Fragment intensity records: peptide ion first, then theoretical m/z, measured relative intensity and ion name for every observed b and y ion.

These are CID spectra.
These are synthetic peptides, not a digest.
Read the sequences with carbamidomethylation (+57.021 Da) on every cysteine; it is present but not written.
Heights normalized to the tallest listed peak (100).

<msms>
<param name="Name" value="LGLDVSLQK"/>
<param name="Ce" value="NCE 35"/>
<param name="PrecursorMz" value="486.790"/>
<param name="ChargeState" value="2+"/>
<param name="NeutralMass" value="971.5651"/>
<mz>147.1128 171.1128 275.1714 284.1969 345.1951 388.2554 399.2238 401.7371 430.2478 475.2875 498.2922 574.3559 585.3243 689.3828 698.4083 802.4669 826.4669 859.4883</mz>
<rel>3 13 5 12 1 8 32 33 2 62 13 53 4 100 4 55 13 52</rel>
<annotation>"y1" "b2" "y2" "b3" "y6^2+" "y3" "b4" "y7^2+" "y8^2+" "y4" "b5" "y5" "b6" "y6" "b7" "y7" "b8" "y8"</annotation>
</msms>

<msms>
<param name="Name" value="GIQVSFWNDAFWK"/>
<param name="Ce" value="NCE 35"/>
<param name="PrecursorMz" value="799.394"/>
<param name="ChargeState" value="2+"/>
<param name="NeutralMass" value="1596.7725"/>
<mz>299.1714 333.1921 398.2398 480.2605 483.7271 485.2718 551.2977 557.2612 600.7773 632.3402 650.3115 666.3246 714.3408 770.8828 780.3675 818.4196 932.4625 966.4468 1047.4894 1113.5153 1118.5265 1200.5472 1265.5950 1299.6157 1427.6743 1451.6743</mz>
<rel>28 25 18 29 1 19 12 1 2 20 1 18 57 2 52 16 7 100 7 67 20 96 27 35 2 16</rel>
<annotation>"b3" "y2" "b4" "y3" "y7^2+" "b5" "y4" "y8^2+" "y9^2+" "b6" "y10^2+" "y5" "y11^2+" "y12^2+" "y6" "b7" "b8" "y7" "b9" "y8" "b10" "y9" "b11" "y10" "y11" "b12"</annotation>
</msms>

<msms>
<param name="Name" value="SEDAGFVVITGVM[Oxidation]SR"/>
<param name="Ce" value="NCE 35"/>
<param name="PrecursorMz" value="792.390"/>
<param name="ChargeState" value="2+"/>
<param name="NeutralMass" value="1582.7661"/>
<mz>262.1510 332.1089 390.2076 403.1460 409.1864 460.1674 489.2761 508.2548 565.2762 591.3210 607.2358 626.8395 666.3239 706.3043 748.8743 779.4080 805.3727 878.4764 918.4567 977.5448 1019.5044 1076.5259 1124.6133 1175.5942 1181.6348 1252.6719 1322.6296 1367.6987 1409.6617</mz>
<rel>3 5 1 4 18 3 2 16 100 3 19 2 75 45 5 76 17 93 30 52 47 8 11 13 13 3 6 1 3</rel>
<annotation>"y2" "b3" "y7^2+" "b4" "y3" "b5" "y9^2+" "y4" "y5" "y11^2+" "b6" "y12^2+" "y6" "b7" "y14^2+" "y7" "b8" "y8" "b9" "y9" "b10" "b11" "y10" "b12" "y11" "y12" "b13" "y13" "b14"</annotation>
</msms>

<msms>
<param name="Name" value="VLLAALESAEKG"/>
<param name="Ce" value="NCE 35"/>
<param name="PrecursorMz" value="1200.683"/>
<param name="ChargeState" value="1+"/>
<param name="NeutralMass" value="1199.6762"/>
<mz>397.2809 404.2140 468.3181 491.2460 581.4021 620.2886 710.4447 733.3727 797.4767 804.4098 868.5139 875.4469 988.5309 997.5565 1101.6150 1125.6514</mz>
<rel>7 1 30 47 36 29 65 26 35 35 69 23 31 100 7 27</rel>
<annotation>"b4" "y4" "b5" "y5" "b6" "y6" "b7" "y7" "b8" "y8" "b9" "y9" "y10" "b10" "y11" "b11"</annotation>
</msms>

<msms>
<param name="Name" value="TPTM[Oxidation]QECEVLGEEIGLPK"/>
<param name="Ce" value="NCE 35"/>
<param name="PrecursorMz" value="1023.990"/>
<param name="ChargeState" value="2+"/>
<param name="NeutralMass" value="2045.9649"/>
<mz>357.2496 414.2711 447.1908 527.3552 575.2494 592.3321 656.3978 672.3474 704.2920 785.4404 842.4618 864.3226 874.4157 924.9395 955.5459 973.4659 993.3652 1054.6143 1092.4336 1183.6569 1205.5177 1262.5392 1343.6875 1391.5818 1472.7301 1520.6244 1600.7887 1633.7084 1690.7299 1747.8241 1803.8140 1848.8718</mz>
<rel>6 25 7 26 7 5 20 2 18 9 100 6 8 15 60 22 49 29 35 23 40 8 40 11 15 13 18 11 5 1 24 4</rel>
<annotation>"y3" "y4" "b4" "y5" "b5" "y11^2+" "y6" "y12^2+" "b6" "y7" "y8" "b7" "y15^2+" "y16^2+" "y9" "y17^2+" "b8" "y10" "b9" "y11" "b10" "b11" "y12" "b12" "y13" "b13" "y14" "b14" "b15" "y15" "b16" "y16"</annotation>
</msms>

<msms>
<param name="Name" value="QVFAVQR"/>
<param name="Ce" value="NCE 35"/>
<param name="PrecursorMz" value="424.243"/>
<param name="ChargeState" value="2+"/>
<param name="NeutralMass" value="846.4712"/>
<mz>175.1190 228.1343 237.1452 303.1775 310.6794 360.2136 375.2027 402.2459 446.2398 473.2831 545.3082 620.3515 673.3668 719.4199</mz>
<rel>11 15 1 100 52 1 3 74 2 37 1 54 1 1</rel>
<annotation>"y1" "b2" "y4^2+" "y2" "y5^2+" "y6^2+" "b3" "y3" "b4" "y4" "b5" "y5" "b6" "y6"</annotation>
</msms>

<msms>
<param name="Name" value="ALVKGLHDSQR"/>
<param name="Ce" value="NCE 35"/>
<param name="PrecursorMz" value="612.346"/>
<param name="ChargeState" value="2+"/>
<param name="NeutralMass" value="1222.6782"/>
<mz>175.1190 185.1284 235.1603 284.1969 303.1775 321.6513 360.2318 378.1934 390.2096 406.7041 412.2918 417.7452 461.2613 469.3133 470.7516 505.2365 520.2858 525.2905 576.8278 582.3973 642.2954 719.4563 755.3795 812.4009 834.4832 921.5153 940.4959 1039.5643 1049.5739 1152.6484</mz>
<rel>1 3 1 6 1 1 1 1 33 4 2 1 1 4 45 17 49 1 5 19 31 11 13 100 26 1 18 5 4 1</rel>
<annotation>"y1" "b2" "b5^2+" "b3" "y2" "y5^2+" "b7^2+" "y6^2+" "y3" "y7^2+" "b4" "b8^2+" "b9^2+" "b5" "y8^2+" "y4" "y9^2+" "b10^2+" "y10^2+" "b6" "y5" "b7" "y6" "y7" "b8" "b9" "y8" "y9" "b10" "y10"</annotation>
</msms>

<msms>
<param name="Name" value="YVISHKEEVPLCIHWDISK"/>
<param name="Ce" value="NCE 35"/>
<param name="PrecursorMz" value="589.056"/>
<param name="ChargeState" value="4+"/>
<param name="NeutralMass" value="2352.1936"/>
<mz>174.1181 231.6316 234.1448 243.4745 263.1390 286.4887 300.1642 329.5029 347.2289 364.7081 376.2231 391.2025 393.2007 394.8766 423.5534 429.2294 432.5713 449.7427 456.5762 462.2558 463.2551 485.9149 493.7507 499.5904 523.6096 529.7581 543.2849 569.2958 600.3140 631.3223 634.8264 648.3351 648.3533 669.6646 684.3607 697.6946 707.3593 728.3687 728.4090 730.7174 736.3700 748.8820 785.3940 813.4033 853.4402 857.4516 898.4781 945.9802 946.4798 986.4942 1003.9933 1046.0382 1058.5088 1060.5353 1085.5626 1171.5929 1182.6154 1268.6456 1625.7992</mz>
<rel>1 1 2 1 17 1 1 1 8 1 1 1 3 1 13 2 1 2 1 4 1 1 3 1 8 8 18 4 1 21 50 8 8 9 8 100 2 4 4 20 3 4 6 9 1 1 2 1 1 1 1 1 2 1 3 1 1 1 1</rel>
<annotation>"y3^2+" "y4^2+" "y2" "b6^3+" "b2" "b7^3+" "y7^3+" "b8^3+" "y3" "b6^2+" "b3" "y9^3+" "y6^2+" "b10^3+" "y10^3+" "b7^2+" "b11^3+" "y7^2+" "y11^3+" "y4" "b4" "b12^3+" "b8^2+" "y12^3+" "b13^3+" "y8^2+" "b9^2+" "b14^3+" "b5" "b15^3+" "y10^2+" "y5" "b11^2+" "b16^3+" "y11^2+" "y17^3+" "b17^3+" "b12^2+" "b6" "y18^3+" "b18^3+" "y12^2+" "y6" "y13^2+" "b14^2+" "b7" "y7" "y15^2+" "b15^2+" "b8" "b16^2+" "y17^2+" "y8" "b17^2+" "b9" "y9" "b10" "y10" "y13"</annotation>
</msms>

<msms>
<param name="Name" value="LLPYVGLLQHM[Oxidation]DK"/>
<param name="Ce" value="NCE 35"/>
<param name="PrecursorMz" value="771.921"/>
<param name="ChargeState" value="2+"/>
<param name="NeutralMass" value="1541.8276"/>
<mz>227.1754 262.1397 324.2282 409.1751 450.7340 479.2448 487.2915 528.7789 546.2341 586.3599 610.3106 641.3549 643.3813 658.8370 674.2927 698.8683 715.3790 756.4655 787.3767 869.5495 900.4608 957.4822 997.6081 1056.5507 1134.6670 1219.6140 1281.7024 1316.6667 1396.7294 1429.7509</mz>
<rel>1 1 1 1 1 1 1 1 3 3 1 1 2 100 2 1 2 2 3 2 1 8 1 3 1 1 1 4 3 1</rel>
<annotation>"b2" "y2" "b3" "y3" "y7^2+" "y8^2+" "b4" "y9^2+" "y4" "b5" "y10^2+" "b11^2+" "b6" "y11^2+" "y5" "b12^2+" "y12^2+" "b7" "y6" "b8" "y7" "y8" "b9" "y9" "b10" "y10" "b11" "y11" "b12" "y12"</annotation>
</msms>

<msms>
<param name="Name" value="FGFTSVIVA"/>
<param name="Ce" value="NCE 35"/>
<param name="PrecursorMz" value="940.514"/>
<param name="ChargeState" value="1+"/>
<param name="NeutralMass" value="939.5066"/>
<mz>401.2758 453.2133 488.3079 540.2453 589.3555 639.3137 736.4240 752.3978 793.4454 851.4662</mz>
<rel>3 5 1 2 9 23 11 46 1 100</rel>
<annotation>"y4" "b4" "y5" "b5" "y6" "b6" "y7" "b7" "y8" "b8"</annotation>
</msms>

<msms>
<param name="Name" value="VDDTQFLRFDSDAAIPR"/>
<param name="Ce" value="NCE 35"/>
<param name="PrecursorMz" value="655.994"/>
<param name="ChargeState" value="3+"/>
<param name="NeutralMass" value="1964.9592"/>
<mz>193.1315 215.1026 264.1686 272.1717 330.1296 365.1981 385.2558 431.1772 456.2929 488.2484 496.2458 527.3300 559.2358 561.7825 574.2964 619.2960 630.8384 642.3569 704.3726 706.3043 720.3255 729.3890 755.8441 768.4019 791.3626 818.9257 819.3883 844.4159 847.9047 876.4392 896.4310 933.9527 975.4894 991.4843 1122.5579 1147.5854 1237.5848 1260.6696 1324.6168 1581.7180</mz>
<rel>1 4 1 16 8 3 19 8 31 14 11 74 20 9 62 40 44 22 51 17 33 31 20 40 29 31 37 10 22 70 11 100 7 8 2 1 1 1 1 1</rel>
<annotation>"y3^2+" "b2" "y5^2+" "y2" "b3" "y7^2+" "y3" "b4" "y4" "b8^2+" "y9^2+" "y5" "b5" "b9^2+" "y10^2+" "b10^2+" "y11^2+" "y6" "y12^2+" "b6" "b12^2+" "y7" "b13^2+" "y13^2+" "b14^2+" "y14^2+" "b7" "y8" "b15^2+" "y15^2+" "b16^2+" "y16^2+" "b8" "y9" "b9" "y10" "b10" "y11" "b11" "b14"</annotation>
</msms>

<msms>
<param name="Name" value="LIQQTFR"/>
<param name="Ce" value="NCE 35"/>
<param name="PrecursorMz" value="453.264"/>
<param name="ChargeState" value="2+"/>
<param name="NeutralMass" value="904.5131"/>
<mz>175.1190 227.1754 276.1505 322.1874 340.1797 355.2340 396.7218 423.2350 483.2926 551.2936 584.3402 679.3522 731.4086 792.4363</mz>
<rel>4 24 1 14 46 11 7 10 2 27 4 100 1 2</rel>
<annotation>"y1" "b2" "y4^2+" "y2" "y5^2+" "b3" "y6^2+" "y3" "b4" "y4" "b5" "y5" "b6" "y6"</annotation>
</msms>